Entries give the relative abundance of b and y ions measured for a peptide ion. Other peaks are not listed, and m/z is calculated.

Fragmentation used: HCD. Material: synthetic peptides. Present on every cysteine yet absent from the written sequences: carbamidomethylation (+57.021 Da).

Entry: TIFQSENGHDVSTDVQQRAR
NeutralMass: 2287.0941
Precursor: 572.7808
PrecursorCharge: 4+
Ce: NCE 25
peakList:
  - {mz: 215.14, intensity: 146, ion: "b2"}
  - {mz: 379.23, intensity: 55, ion: "y6^2+"}
  - {mz: 528.26, intensity: 21, ion: "y14^3+"}
  - {mz: 530.78, intensity: 15, ion: "y9^2+"}
  - {mz: 571.28, intensity: 8, ion: "y15^3+"}
  - {mz: 580.31, intensity: 26, ion: "y10^2+"}
  - {mz: 600.29, intensity: 203, ion: "y16^3+"}
  - {mz: 637.83, intensity: 34, ion: "y11^2+"}
  - {mz: 642.97, intensity: 98, ion: "y17^3+"}
  - {mz: 691.99, intensity: 999, ion: "y18^3+"}
  - {mz: 706.34, intensity: 16, ion: "b6"}
  - {mz: 706.36, intensity: 16, ion: "y12^2+"}
  - {mz: 729.69, intensity: 15, ion: "y19^3+"}
  - {mz: 734.87, intensity: 32, ion: "y13^2+"}
  - {mz: 791.89, intensity: 39, ion: "y14^2+"}
  - {mz: 856.41, intensity: 33, ion: "y15^2+"}
  - {mz: 899.92, intensity: 189, ion: "y16^2+"}

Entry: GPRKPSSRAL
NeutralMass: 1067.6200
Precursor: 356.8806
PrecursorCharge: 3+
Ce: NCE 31
peakList:
  - {mz: 132.10, intensity: 65, ion: "y1"}
  - {mz: 220.14, intensity: 93, ion: "b4^2+"}
  - {mz: 268.67, intensity: 69, ion: "b5^2+"}
  - {mz: 311.18, intensity: 166, ion: "b3"}
  - {mz: 315.68, intensity: 82, ion: "y6^2+"}
  - {mz: 439.28, intensity: 724, ion: "b4"}
  - {mz: 446.27, intensity: 325, ion: "y4"}
  - {mz: 457.78, intensity: 97, ion: "y8^2+"}
  - {mz: 506.31, intensity: 85, ion: "y9^2+"}
  - {mz: 533.30, intensity: 999, ion: "y5"}
  - {mz: 630.36, intensity: 424, ion: "y6"}

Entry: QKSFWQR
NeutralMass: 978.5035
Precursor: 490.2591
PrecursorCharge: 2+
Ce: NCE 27
peakList:
  - {mz: 175.12, intensity: 115, ion: "y1"}
  - {mz: 257.16, intensity: 13, ion: "b2"}
  - {mz: 303.18, intensity: 166, ion: "y2"}
  - {mz: 344.19, intensity: 21, ion: "b3"}
  - {mz: 426.23, intensity: 90, ion: "y6^2+"}
  - {mz: 489.26, intensity: 324, ion: "y3"}
  - {mz: 636.33, intensity: 218, ion: "y4"}
  - {mz: 677.34, intensity: 4, ion: "b5"}
  - {mz: 723.36, intensity: 999, ion: "y5"}
  - {mz: 805.40, intensity: 6, ion: "b6"}
  - {mz: 851.45, intensity: 32, ion: "y6"}

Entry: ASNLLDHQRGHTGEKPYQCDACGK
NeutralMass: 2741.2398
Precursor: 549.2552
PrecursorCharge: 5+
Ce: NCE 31
peakList:
  - {mz: 147.11, intensity: 167, ion: "y1"}
  - {mz: 159.08, intensity: 630, ion: "b2"}
  - {mz: 204.13, intensity: 229, ion: "y2"}
  - {mz: 273.12, intensity: 127, ion: "b3"}
  - {mz: 364.16, intensity: 185, ion: "y3"}
  - {mz: 386.20, intensity: 68, ion: "b4"}
  - {mz: 435.20, intensity: 376, ion: "y4"}
  - {mz: 506.25, intensity: 75, ion: "b14^3+"}
  - {mz: 706.80, intensity: 115, ion: "y12^2+"}
  - {mz: 710.32, intensity: 517, ion: "y18^3+"}
  - {mz: 748.66, intensity: 781, ion: "y19^3+"}
  - {mz: 757.32, intensity: 152, ion: "y13^2+"}
  - {mz: 786.36, intensity: 999, ion: "y20^3+"}
  - {mz: 824.05, intensity: 158, ion: "y21^3+"}
  - {mz: 838.32, intensity: 131, ion: "y7"}
  - {mz: 866.05, intensity: 170, ion: "b23^3+"}
  - {mz: 1098.43, intensity: 180, ion: "y9"}

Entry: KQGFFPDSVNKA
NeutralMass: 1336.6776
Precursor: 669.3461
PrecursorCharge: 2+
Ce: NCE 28
peakList:
  - {mz: 218.15, intensity: 681, ion: "y2"}
  - {mz: 257.16, intensity: 254, ion: "b2"}
  - {mz: 314.18, intensity: 81, ion: "b3"}
  - {mz: 332.19, intensity: 581, ion: "y3"}
  - {mz: 353.19, intensity: 24, ion: "b6^2+"}
  - {mz: 365.69, intensity: 43, ion: "y7^2+"}
  - {mz: 431.26, intensity: 32, ion: "y4"}
  - {mz: 454.22, intensity: 54, ion: "b8^2+"}
  - {mz: 461.25, intensity: 290, ion: "b4"}
  - {mz: 518.29, intensity: 632, ion: "y5"}
  - {mz: 560.77, intensity: 45, ion: "b10^2+"}
  - {mz: 605.30, intensity: 223, ion: "y11^2+"}
  - {mz: 608.32, intensity: 923, ion: "b5"}
  - {mz: 624.82, intensity: 175, ion: "b11^2+"}
  - {mz: 633.32, intensity: 68, ion: "y6"}
  - {mz: 705.37, intensity: 43, ion: "b6"}
  - {mz: 730.37, intensity: 999, ion: "y7"}
  - {mz: 820.40, intensity: 536, ion: "b7"}
  - {mz: 877.44, intensity: 412, ion: "y8"}
  - {mz: 907.43, intensity: 250, ion: "b8"}
  - {mz: 1006.50, intensity: 737, ion: "b9"}
  - {mz: 1024.51, intensity: 141, ion: "y9"}
  - {mz: 1081.53, intensity: 877, ion: "y10"}
  - {mz: 1120.54, intensity: 702, ion: "b10"}
  - {mz: 1209.59, intensity: 329, ion: "y11"}

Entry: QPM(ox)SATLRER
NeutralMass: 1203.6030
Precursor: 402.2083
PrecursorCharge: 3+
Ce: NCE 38
peakList:
  - {mz: 175.12, intensity: 976, ion: "y1"}
  - {mz: 226.12, intensity: 32, ion: "b2"}
  - {mz: 230.63, intensity: 33, ion: "y3^2+"}
  - {mz: 287.18, intensity: 177, ion: "y4^2+"}
  - {mz: 304.16, intensity: 238, ion: "y2"}
  - {mz: 337.70, intensity: 298, ion: "y5^2+"}
  - {mz: 373.22, intensity: 553, ion: "y6^2+"}
  - {mz: 416.74, intensity: 999, ion: "y7^2+"}
  - {mz: 460.26, intensity: 36, ion: "y3"}
  - {mz: 490.25, intensity: 99, ion: "y8^2+"}
  - {mz: 573.35, intensity: 30, ion: "y4"}
  - {mz: 674.39, intensity: 62, ion: "y5"}
  - {mz: 745.43, intensity: 32, ion: "y6"}
  - {mz: 832.46, intensity: 26, ion: "y7"}

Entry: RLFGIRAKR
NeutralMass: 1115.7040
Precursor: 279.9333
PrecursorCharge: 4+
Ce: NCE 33
peakList:
  - {mz: 175.12, intensity: 646, ion: "y1"}
  - {mz: 265.68, intensity: 82, ion: "y4^2+"}
  - {mz: 270.19, intensity: 963, ion: "b2"}
  - {mz: 303.21, intensity: 94, ion: "y2"}
  - {mz: 322.22, intensity: 114, ion: "y5^2+"}
  - {mz: 350.73, intensity: 999, ion: "y6^2+"}
  - {mz: 374.25, intensity: 307, ion: "y3"}
  - {mz: 417.26, intensity: 39, ion: "b3"}
  - {mz: 424.27, intensity: 92, ion: "y7^2+"}
  - {mz: 474.28, intensity: 31, ion: "b4"}

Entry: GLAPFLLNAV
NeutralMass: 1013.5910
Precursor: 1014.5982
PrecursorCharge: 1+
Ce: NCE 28
peakList:
  - {mz: 189.12, intensity: 17, ion: "y2"}
  - {mz: 242.15, intensity: 61, ion: "b3"}
  - {mz: 303.17, intensity: 60, ion: "y3"}
  - {mz: 339.20, intensity: 61, ion: "b4"}
  - {mz: 416.25, intensity: 61, ion: "y4"}
  - {mz: 486.27, intensity: 220, ion: "b5"}
  - {mz: 529.33, intensity: 108, ion: "y5"}
  - {mz: 599.36, intensity: 797, ion: "b6"}
  - {mz: 712.44, intensity: 585, ion: "b7"}
  - {mz: 773.46, intensity: 999, ion: "y7"}
  - {mz: 826.48, intensity: 194, ion: "b8"}
  - {mz: 844.49, intensity: 200, ion: "y8"}
  - {mz: 897.52, intensity: 321, ion: "b9"}

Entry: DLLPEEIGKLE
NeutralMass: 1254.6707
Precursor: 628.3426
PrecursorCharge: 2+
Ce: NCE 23
peakList:
  - {mz: 148.06, intensity: 49, ion: "y1"}
  - {mz: 229.12, intensity: 536, ion: "b2"}
  - {mz: 261.14, intensity: 62, ion: "y2"}
  - {mz: 342.20, intensity: 302, ion: "b3"}
  - {mz: 389.24, intensity: 15, ion: "y3"}
  - {mz: 439.26, intensity: 7, ion: "b4"}
  - {mz: 446.26, intensity: 68, ion: "y4"}
  - {mz: 457.75, intensity: 999, ion: "y8^2+"}
  - {mz: 498.27, intensity: 9, ion: "b9^2+"}
  - {mz: 514.29, intensity: 190, ion: "y9^2+"}
  - {mz: 554.82, intensity: 7, ion: "b10^2+"}
  - {mz: 559.34, intensity: 25, ion: "y5"}
  - {mz: 568.30, intensity: 4, ion: "b5"}
  - {mz: 570.83, intensity: 1, ion: "y10^2+"}
  - {mz: 688.39, intensity: 19, ion: "y6"}
  - {mz: 697.34, intensity: 14, ion: "b6"}
  - {mz: 810.42, intensity: 19, ion: "b7"}
  - {mz: 817.43, intensity: 13, ion: "y7"}
  - {mz: 867.45, intensity: 6, ion: "b8"}
  - {mz: 914.48, intensity: 483, ion: "y8"}
  - {mz: 995.54, intensity: 15, ion: "b9"}
  - {mz: 1027.57, intensity: 25, ion: "y9"}
  - {mz: 1108.62, intensity: 16, ion: "b10"}

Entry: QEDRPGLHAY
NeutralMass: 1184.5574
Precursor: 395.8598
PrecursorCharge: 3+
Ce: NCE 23
peakList:
  - {mz: 182.08, intensity: 354, ion: "y1"}
  - {mz: 253.12, intensity: 256, ion: "y2"}
  - {mz: 258.11, intensity: 28, ion: "b2"}
  - {mz: 329.17, intensity: 467, ion: "y6^2+"}
  - {mz: 407.22, intensity: 470, ion: "y7^2+"}
  - {mz: 464.74, intensity: 999, ion: "y8^2+"}
  - {mz: 467.23, intensity: 170, ion: "b8^2+"}
  - {mz: 502.75, intensity: 281, ion: "b9^2+"}
  - {mz: 503.26, intensity: 317, ion: "y4"}
  - {mz: 529.26, intensity: 359, ion: "y9^2+"}
  - {mz: 560.28, intensity: 276, ion: "y5"}
  - {mz: 657.34, intensity: 442, ion: "y6"}
  - {mz: 796.39, intensity: 46, ion: "b7"}

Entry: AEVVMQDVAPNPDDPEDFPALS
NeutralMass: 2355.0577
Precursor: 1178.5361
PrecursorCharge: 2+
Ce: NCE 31
peakList:
  - {mz: 201.09, intensity: 155, ion: "b2"}
  - {mz: 219.13, intensity: 229, ion: "y2"}
  - {mz: 290.17, intensity: 34, ion: "y3"}
  - {mz: 300.16, intensity: 512, ion: "b3"}
  - {mz: 387.22, intensity: 999, ion: "y4"}
  - {mz: 399.22, intensity: 317, ion: "b4"}
  - {mz: 530.26, intensity: 162, ion: "b5"}
  - {mz: 534.29, intensity: 179, ion: "y5"}
  - {mz: 658.32, intensity: 103, ion: "b6"}
  - {mz: 773.35, intensity: 318, ion: "b7"}
  - {mz: 872.42, intensity: 212, ion: "b8"}
  - {mz: 875.41, intensity: 339, ion: "y8"}
  - {mz: 943.46, intensity: 204, ion: "b9"}
  - {mz: 1154.55, intensity: 37, ion: "b11"}
  - {mz: 1202.52, intensity: 217, ion: "y11"}
  - {mz: 1413.62, intensity: 192, ion: "y13"}
  - {mz: 1481.66, intensity: 41, ion: "b14"}
  - {mz: 1484.65, intensity: 50, ion: "y14"}

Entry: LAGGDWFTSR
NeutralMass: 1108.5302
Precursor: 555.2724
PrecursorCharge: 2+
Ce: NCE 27
peakList:
  - {mz: 175.12, intensity: 19, ion: "y1"}
  - {mz: 185.13, intensity: 423, ion: "b2"}
  - {mz: 242.15, intensity: 51, ion: "b3"}
  - {mz: 262.15, intensity: 38, ion: "y2"}
  - {mz: 299.17, intensity: 16, ion: "b4"}
  - {mz: 348.68, intensity: 10, ion: "y5^2+"}
  - {mz: 363.20, intensity: 106, ion: "y3"}
  - {mz: 406.19, intensity: 17, ion: "y6^2+"}
  - {mz: 414.20, intensity: 44, ion: "b5"}
  - {mz: 434.70, intensity: 3, ion: "y7^2+"}
  - {mz: 463.21, intensity: 25, ion: "y8^2+"}
  - {mz: 498.73, intensity: 80, ion: "y9^2+"}
  - {mz: 510.27, intensity: 181, ion: "y4"}
  - {mz: 600.28, intensity: 14, ion: "b6"}
  - {mz: 696.35, intensity: 205, ion: "y5"}
  - {mz: 747.35, intensity: 6, ion: "b7"}
  - {mz: 811.37, intensity: 66, ion: "y6"}
  - {mz: 848.39, intensity: 2, ion: "b8"}
  - {mz: 868.39, intensity: 91, ion: "y7"}
  - {mz: 925.42, intensity: 999, ion: "y8"}
  - {mz: 935.43, intensity: 2, ion: "b9"}
  - {mz: 996.45, intensity: 326, ion: "y9"}

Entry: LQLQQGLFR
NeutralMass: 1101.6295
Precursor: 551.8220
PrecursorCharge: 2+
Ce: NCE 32
peakList:
  - {mz: 175.12, intensity: 57, ion: "y1"}
  - {mz: 242.15, intensity: 563, ion: "b2"}
  - {mz: 322.19, intensity: 72, ion: "y2"}
  - {mz: 355.23, intensity: 64, ion: "b3"}
  - {mz: 374.71, intensity: 12, ion: "y6^2+"}
  - {mz: 431.25, intensity: 13, ion: "y7^2+"}
  - {mz: 435.27, intensity: 20, ion: "y3"}
  - {mz: 483.29, intensity: 12, ion: "b4"}
  - {mz: 492.29, intensity: 195, ion: "y4"}
  - {mz: 495.28, intensity: 13, ion: "y8^2+"}
  - {mz: 611.35, intensity: 4, ion: "b5"}
  - {mz: 620.35, intensity: 271, ion: "y5"}
  - {mz: 668.37, intensity: 3, ion: "b6"}
  - {mz: 748.41, intensity: 401, ion: "y6"}
  - {mz: 861.49, intensity: 999, ion: "y7"}
  - {mz: 989.55, intensity: 51, ion: "y8"}

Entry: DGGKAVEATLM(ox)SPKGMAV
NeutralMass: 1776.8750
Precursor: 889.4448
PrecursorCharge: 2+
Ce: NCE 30
peakList:
  - {mz: 118.09, intensity: 76, ion: "y1"}
  - {mz: 230.08, intensity: 130, ion: "b3"}
  - {mz: 358.17, intensity: 416, ion: "b4"}
  - {mz: 429.21, intensity: 999, ion: "b5"}
  - {mz: 528.28, intensity: 814, ion: "b6"}
  - {mz: 602.33, intensity: 819, ion: "y6"}
  - {mz: 657.32, intensity: 519, ion: "b7"}
  - {mz: 689.37, intensity: 399, ion: "y7"}
  - {mz: 701.36, intensity: 181, ion: "b14^2+"}
  - {mz: 728.36, intensity: 388, ion: "b8"}
  - {mz: 729.87, intensity: 168, ion: "b15^2+"}
  - {mz: 774.91, intensity: 210, ion: "y15^2+"}
  - {mz: 795.39, intensity: 407, ion: "b16^2+"}
  - {mz: 829.41, intensity: 151, ion: "b9"}
  - {mz: 836.40, intensity: 296, ion: "y8"}
  - {mz: 942.49, intensity: 140, ion: "b10"}
  - {mz: 949.48, intensity: 180, ion: "y9"}
  - {mz: 1050.53, intensity: 171, ion: "y10"}
  - {mz: 1121.57, intensity: 504, ion: "y11"}
  - {mz: 1250.61, intensity: 487, ion: "y12"}
  - {mz: 1349.68, intensity: 274, ion: "y13"}
  - {mz: 1420.72, intensity: 172, ion: "y14"}